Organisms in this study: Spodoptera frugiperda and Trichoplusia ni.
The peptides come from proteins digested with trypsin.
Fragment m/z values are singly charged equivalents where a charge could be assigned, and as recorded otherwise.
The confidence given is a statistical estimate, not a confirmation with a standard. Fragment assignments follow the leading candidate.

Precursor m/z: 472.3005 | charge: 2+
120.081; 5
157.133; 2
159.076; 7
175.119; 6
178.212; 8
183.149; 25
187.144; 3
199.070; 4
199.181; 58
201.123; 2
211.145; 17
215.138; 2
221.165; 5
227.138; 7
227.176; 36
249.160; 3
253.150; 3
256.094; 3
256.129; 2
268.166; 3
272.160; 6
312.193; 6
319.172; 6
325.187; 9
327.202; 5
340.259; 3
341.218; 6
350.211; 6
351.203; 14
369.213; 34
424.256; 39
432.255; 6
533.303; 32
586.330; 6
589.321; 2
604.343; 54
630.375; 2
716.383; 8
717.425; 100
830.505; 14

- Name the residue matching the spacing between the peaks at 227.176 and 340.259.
  The gap amounts to 113.083; the matching residue is leucine or isoleucine (L/I) at residue mass 113.084.

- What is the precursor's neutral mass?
  It comes to 942.586 Da, via (m/z − 1.00728) × 2.

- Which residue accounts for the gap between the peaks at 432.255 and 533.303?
  The gap amounts to 101.048; the matching residue is threonine (T) at residue mass 101.048.

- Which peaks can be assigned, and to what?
    175.119 y1
  319.172 y3
  432.255 y4
  533.303 y5
  604.343 y6
  717.425 y7
  830.505 y8
  227.176 b2
  340.259 b3
  586.330 y6-H2O
  350.211 y7-H2O++
  199.181 a2
  187.144 internal TL-CO
  201.123 internal LS
  215.138 internal TL

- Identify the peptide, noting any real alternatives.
  LLLATLSGR
ID confidence: 0.99
Could also be: n/a

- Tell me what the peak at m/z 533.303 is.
  Assignment for m/z 533.303: y5, i.e. the last 5 residues (TLSGR), charge 1+.

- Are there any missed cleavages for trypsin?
  Missed sites: 0.

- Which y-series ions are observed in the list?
  y1, y3, y4, y5, y6, y7 and y8.

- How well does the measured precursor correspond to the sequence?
  The calculated m/z equals 472.3004; accordingly, the error equals +0.2 ppm.